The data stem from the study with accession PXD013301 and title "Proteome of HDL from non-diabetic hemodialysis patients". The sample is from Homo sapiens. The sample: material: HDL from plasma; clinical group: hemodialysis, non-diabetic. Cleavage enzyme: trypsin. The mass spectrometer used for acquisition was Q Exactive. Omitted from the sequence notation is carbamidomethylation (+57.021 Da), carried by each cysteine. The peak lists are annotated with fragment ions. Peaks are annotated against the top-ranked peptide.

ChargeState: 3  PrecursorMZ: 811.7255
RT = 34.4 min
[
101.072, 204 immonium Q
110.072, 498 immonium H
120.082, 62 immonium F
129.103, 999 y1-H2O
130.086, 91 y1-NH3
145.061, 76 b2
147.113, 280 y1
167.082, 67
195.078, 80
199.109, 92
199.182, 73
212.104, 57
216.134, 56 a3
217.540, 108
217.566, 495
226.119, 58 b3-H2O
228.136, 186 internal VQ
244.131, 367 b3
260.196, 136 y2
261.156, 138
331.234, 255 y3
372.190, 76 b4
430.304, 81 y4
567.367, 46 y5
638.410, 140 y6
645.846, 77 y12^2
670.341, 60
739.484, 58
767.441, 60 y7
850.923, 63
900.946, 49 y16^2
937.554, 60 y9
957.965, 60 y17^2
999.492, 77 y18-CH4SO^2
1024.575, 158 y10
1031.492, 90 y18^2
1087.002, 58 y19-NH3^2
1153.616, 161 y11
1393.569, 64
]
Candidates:
- SGVQM[+15.9949]NTN[+0.9840]FFHESGLEAHVALK (60%)
- SGVQM[+15.9949]N[+0.9840]TNFFHESGLEAHVALK (25%)
- SGVQM[+15.9949]NTNFFHESGLEAHVALK via the M+1 peak (10%)
Protein match: Apolipoprotein B-100 (APOB, P04114)
Protein positions: 897-918
Neutral mass: 2432.155 Da